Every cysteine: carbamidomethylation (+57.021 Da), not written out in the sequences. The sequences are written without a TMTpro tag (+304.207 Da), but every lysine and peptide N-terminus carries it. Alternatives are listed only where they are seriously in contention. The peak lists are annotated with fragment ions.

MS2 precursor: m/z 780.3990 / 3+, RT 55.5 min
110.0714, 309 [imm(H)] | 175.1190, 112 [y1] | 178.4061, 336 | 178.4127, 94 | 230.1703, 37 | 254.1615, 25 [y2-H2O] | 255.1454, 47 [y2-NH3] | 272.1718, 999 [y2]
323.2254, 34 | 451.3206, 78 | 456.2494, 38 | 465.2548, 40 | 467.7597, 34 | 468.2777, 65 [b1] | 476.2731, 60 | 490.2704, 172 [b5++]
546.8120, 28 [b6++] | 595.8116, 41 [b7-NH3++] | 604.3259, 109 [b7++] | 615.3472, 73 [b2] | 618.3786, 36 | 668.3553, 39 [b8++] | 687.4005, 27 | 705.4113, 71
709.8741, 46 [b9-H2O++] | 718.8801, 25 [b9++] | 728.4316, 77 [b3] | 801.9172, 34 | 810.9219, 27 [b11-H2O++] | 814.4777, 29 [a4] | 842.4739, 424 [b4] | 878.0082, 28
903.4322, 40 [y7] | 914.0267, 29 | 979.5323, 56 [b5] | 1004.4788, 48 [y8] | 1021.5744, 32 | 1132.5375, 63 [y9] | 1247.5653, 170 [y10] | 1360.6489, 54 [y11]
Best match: YFLNHIDQTTTWQDPR (prob. 99%)
Theoretical neutral mass: 2338.1667 Da; Precursor mass error: +3.6 ppm; Intensity explained: 75%; Bonds covered: 11 of 15; Protein: Transcriptional coactivator YAP1 (YAP1, P46937); Location: 188-203; Precursor neutral mass: 2338.175 Da; Order not fixed by the main ion series: T10-D14

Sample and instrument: The biological material was derived from Homo sapiens. The sample: strain: HCT116; material: cell lysate; extract: soluble fraction after 48-58 °C heat gradient; multiplexed treatments: water control, O-acetyl-ADP-ribose, ADP-ribose, nicotinamide, NAD, AMP (1 mM each). Proteins were subjected to digestion with trypsin. The spectra come from Orbitrap Fusion Lumos, and fragmentation was by HCD.